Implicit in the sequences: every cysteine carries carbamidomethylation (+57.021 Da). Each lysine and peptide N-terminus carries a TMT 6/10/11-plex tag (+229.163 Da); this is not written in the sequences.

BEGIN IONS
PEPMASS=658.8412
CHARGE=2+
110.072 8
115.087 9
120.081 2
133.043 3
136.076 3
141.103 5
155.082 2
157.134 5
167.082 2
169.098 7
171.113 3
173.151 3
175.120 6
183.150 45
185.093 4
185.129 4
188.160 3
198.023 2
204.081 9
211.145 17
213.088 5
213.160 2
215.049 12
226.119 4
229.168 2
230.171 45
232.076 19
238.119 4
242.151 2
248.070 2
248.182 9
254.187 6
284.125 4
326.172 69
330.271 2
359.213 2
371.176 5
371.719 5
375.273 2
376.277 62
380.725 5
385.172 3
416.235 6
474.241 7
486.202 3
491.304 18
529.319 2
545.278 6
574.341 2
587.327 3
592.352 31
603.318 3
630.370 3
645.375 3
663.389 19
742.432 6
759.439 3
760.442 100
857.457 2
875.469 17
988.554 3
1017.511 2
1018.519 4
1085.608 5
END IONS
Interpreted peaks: none made
Call: unidentified
Observed mass: 1315.668 Da

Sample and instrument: Organism: Mus musculus. The sample: strain: C57BL/6J; material: pancreatic islets.